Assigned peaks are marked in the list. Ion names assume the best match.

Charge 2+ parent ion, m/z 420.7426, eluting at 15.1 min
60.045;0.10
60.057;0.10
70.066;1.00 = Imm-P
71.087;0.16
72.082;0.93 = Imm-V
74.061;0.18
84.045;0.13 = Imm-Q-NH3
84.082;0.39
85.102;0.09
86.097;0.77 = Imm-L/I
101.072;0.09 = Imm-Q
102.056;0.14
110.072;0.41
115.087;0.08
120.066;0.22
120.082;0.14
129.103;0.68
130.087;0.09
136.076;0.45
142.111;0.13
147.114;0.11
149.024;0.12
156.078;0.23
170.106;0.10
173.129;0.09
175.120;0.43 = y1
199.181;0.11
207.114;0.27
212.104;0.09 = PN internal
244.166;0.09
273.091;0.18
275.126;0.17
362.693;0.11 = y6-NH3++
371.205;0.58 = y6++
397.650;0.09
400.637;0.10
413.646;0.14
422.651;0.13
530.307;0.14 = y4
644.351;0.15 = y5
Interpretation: VPNNQLR
Confidence in the match: fairly confident
Runners-up: none close
Molecular formula: C35H61N13O11 | Share of listed intensity explained: 46% | Bonds covered: 4 of 6 | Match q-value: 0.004 | Neutral mass: 839.471 Da

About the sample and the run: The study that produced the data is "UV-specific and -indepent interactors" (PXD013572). Sample source (organism): Homo sapiens. The sample: strain: U2OS Flp-In/T-REx; material: cells, chromatin-enriched fraction; treatment: UV-C irradiation; dose: 20 J/m2; time: 1 h after UV; medium: DMEM with 10% fetal bovine serum. Enzymatic digestion was performed using trypsin. Spectra from Q Exactive, fragmentation method HCD.